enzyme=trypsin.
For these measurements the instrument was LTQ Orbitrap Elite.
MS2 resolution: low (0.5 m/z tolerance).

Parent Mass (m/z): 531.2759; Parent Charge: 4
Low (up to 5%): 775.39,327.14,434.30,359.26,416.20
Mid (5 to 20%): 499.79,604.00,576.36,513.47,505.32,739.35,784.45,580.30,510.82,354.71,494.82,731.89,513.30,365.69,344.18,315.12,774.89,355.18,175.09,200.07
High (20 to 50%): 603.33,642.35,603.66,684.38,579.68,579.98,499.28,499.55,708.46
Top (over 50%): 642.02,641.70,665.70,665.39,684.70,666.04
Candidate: AGADAC[Carbamidomethyl]ERVGDGLVAAHIIAR - 0.99
Formula: C88H148N30O29S | Theoretical neutral mass: 2121.0749 Da | Error: -0.2 ppm | Intensity explained: 33% | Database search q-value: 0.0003 | Precursor neutral mass: 2121.074 Da | Residues the ladder does not order: A5-R8, V9-D11, L13-I18, I19-A20
Assigned peaks: 175.09 y(1) | 200.07 b(3) | 315.12 b(4) | 359.26 y(3) | 416.20 b(8)++ | 510.82 y(10)++ | 580.30 b(12)++ | 603.33 y(17)+++ | 642.02 y(18)+++ | 665.70 y(19)+++ | 684.70 y(20)+++